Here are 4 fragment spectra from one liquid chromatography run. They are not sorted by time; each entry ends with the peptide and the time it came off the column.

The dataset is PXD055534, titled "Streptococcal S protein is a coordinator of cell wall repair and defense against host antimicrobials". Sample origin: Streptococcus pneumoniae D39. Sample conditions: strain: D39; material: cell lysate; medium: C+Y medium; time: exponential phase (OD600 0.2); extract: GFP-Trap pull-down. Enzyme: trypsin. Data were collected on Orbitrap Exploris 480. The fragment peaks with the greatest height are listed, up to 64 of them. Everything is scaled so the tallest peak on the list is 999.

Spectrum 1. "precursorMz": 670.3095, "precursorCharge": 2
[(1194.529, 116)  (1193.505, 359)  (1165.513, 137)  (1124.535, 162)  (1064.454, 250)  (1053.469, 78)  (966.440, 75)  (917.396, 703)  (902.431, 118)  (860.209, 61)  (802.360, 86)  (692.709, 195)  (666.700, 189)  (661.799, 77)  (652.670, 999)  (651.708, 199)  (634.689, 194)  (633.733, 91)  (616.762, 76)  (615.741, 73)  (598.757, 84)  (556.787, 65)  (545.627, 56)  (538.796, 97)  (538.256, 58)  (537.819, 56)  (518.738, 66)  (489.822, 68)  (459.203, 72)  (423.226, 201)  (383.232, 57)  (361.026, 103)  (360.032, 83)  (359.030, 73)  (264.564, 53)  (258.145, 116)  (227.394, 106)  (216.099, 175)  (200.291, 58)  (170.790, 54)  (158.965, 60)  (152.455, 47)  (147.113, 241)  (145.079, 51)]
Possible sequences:
* SQATREEDFEK: 99%
Marked peaks:
| m/z | ion |
|---|---|
| 147.11 | y1 |
| 216.10 | b2 |
| 258.15 | y2-H2O |
| 423.23 | y3 |
| 459.20 | b8++ |
| 518.74 | y8-NH3++ |
| 538.26 | y4 |
| 661.80 | prec-NH3++ |
| 802.36 | b7 |
| 917.40 | b8 |
| 1053.47 | y8 |
| 1064.45 | b9 |
| 1124.54 | y9 |
| 1165.51 | a10 |
| 1193.51 | b10 |
tR = 32.7 min

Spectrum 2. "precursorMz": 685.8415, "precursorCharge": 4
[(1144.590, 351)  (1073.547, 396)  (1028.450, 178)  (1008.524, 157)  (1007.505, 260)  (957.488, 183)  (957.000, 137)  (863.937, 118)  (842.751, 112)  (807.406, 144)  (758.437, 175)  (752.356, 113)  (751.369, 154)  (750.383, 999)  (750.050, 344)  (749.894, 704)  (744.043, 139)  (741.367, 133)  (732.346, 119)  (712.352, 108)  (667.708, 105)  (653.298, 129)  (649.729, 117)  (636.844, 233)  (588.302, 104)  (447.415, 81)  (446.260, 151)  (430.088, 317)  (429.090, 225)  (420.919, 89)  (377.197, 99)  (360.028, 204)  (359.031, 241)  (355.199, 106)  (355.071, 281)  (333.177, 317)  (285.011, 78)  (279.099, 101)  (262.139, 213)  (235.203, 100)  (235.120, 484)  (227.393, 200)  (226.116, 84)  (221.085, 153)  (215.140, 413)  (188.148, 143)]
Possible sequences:
* TLYDPHTWLDPEKAGEEAQIIADK: 99%
Marked peaks:
| m/z | ion |
|---|---|
| 215.14 | b2 |
| 235.12 | int. PH |
| 262.14 | y2 |
| 279.10 | int. YD |
| 333.18 | y3 |
| 355.20 | int. PEK |
| 446.26 | y4 |
| 636.84 | y12++ |
| 741.37 | y14-NH3++ |
| 749.89 | y14++ |
| 750.05 | y20+++ |
| 758.44 | y7 |
| 807.41 | y15++ |
| 842.75 | y22+++ |
| 863.94 | y16++ |
| 957.00 | y17++ |
| 1007.51 | y18++ |
| 1073.55 | y10 |
| 1144.59 | y11 |
tR = 112.4 min

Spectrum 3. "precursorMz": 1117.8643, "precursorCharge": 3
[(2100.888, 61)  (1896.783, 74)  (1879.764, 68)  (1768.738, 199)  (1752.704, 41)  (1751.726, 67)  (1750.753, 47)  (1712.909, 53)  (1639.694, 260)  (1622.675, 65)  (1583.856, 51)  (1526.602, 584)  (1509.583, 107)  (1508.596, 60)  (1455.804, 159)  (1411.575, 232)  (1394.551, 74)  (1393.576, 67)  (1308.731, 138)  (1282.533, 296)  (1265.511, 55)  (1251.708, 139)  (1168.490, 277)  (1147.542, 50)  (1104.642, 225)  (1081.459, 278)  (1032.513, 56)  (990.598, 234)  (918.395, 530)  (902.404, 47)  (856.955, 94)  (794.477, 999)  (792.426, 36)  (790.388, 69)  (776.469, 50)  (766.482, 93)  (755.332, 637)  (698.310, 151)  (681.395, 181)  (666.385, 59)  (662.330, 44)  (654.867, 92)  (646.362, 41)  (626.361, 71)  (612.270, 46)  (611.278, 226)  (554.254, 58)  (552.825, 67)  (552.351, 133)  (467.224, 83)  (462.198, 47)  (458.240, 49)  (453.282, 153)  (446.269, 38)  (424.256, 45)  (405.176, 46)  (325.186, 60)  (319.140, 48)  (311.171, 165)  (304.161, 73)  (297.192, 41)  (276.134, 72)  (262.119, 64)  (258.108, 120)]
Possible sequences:
* KGPAVVEIPVNFGFQEIDENSYYGSGSYER: 99%
Marked peaks:
| m/z | ion |
|---|---|
| 258.11 | int. QE |
| 262.12 | int. NF |
| 276.13 | int. FQ |
| 304.16 | y2 |
| 311.17 | int. PVN |
| 319.14 | int. NFG |
| 325.19 | int. GPAV |
| 405.18 | int. FQE |
| 424.26 | int. IPVN |
| 446.27 | b9++ |
| 453.28 | b5 |
| 458.24 | int. PVNF |
| 462.20 | int. GFQE |
| 467.22 | y3 |
| 552.35 | b6 |
| 552.83 | b11++ |
| 554.25 | y4 |
| 611.28 | y5 |
| 626.36 | b12++ |
| 646.36 | b13-NH3++ |
| 654.87 | b13++ |
| 662.33 | int. PVNFGF |
| 681.40 | b7 |
| 698.31 | y6 |
| 755.33 | y7 |
| 766.48 | a8 |
| 776.47 | b8-H2O |
| 792.43 | b15++ |
| 794.48 | b8 |
| 856.96 | b16++ |
| 918.40 | y8 |
| 990.60 | b10 |
| 1081.46 | y9 |
| 1104.64 | b11 |
| 1168.49 | y10 |
| 1251.71 | b12 |
| 1265.51 | y11-NH3 |
| 1282.53 | y11 |
| 1308.73 | b13 |
| 1393.58 | y12-H2O |
| 1394.55 | y12-NH3 |
| 1411.58 | y12 |
| 1455.80 | b14 |
| 1508.60 | y13-H2O |
| 1509.58 | y13-NH3 |
| 1526.60 | y13 |
| 1583.86 | b15 |
| 1639.69 | y14 |
| 1712.91 | b16 |
| 1768.74 | y15 |
| 1879.76 | y16-NH3 |
| 1896.78 | y16 |
| 2100.89 | y18 |
tR = 123.0 min

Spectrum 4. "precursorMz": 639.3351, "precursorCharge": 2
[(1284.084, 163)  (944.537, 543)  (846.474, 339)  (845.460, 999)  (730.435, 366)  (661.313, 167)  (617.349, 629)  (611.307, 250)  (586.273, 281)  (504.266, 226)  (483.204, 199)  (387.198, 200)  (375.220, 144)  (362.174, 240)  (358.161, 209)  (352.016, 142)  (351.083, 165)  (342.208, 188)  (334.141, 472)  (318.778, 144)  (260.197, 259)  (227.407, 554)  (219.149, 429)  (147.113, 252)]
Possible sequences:
* ADFVDILEDIK: 99%
Marked peaks:
| m/z | ion |
|---|---|
| 147.11 | y1 |
| 260.20 | y2 |
| 334.14 | b3 |
| 358.16 | int. LED |
| 362.17 | int. DFV |
| 375.22 | y3 |
| 504.27 | y4 |
| 617.35 | y5 |
| 661.31 | b6 |
| 730.44 | y6 |
| 845.46 | y7 |
| 944.54 | y8 |
tR = 124.8 min